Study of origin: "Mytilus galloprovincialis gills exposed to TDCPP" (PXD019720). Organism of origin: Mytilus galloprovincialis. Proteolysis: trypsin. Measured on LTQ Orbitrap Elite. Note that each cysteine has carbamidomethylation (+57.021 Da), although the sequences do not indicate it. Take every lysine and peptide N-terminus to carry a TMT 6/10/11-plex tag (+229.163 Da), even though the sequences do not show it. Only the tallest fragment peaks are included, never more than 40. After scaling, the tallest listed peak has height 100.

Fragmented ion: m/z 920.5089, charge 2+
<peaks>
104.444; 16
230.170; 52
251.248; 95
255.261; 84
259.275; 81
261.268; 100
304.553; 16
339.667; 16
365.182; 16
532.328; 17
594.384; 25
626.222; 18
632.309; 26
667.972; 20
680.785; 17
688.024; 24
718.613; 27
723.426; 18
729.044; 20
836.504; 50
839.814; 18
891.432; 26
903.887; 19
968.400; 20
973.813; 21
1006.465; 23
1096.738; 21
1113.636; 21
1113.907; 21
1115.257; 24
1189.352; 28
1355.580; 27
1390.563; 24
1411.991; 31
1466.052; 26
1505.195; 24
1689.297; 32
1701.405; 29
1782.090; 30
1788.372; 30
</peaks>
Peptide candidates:
1) EGSEATSIIEFAK, fairly confident, 90%
Mods: only the fixed ones; Calculated mass: 1839.0031 Da; Precursor mass error: +0.1 ppm; Cleavages seen: 5 of 12; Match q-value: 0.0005; From protein: SCO-spondin (MGAL_10B040589, A0A8B6DPQ0); Residues: 1240-1252; Species: Mytilus galloprovincialis; Precursor neutral mass: 1839.003 Da; Order not fixed by the main ion series: E1-E4, A5-S7, F11-K13
Fragment annotation: [(230.170, "tag ion"), (836.504, "y5"), (891.432, "b7"), (632.309, "b4"), (594.384, "y3"), (723.426, "y4")]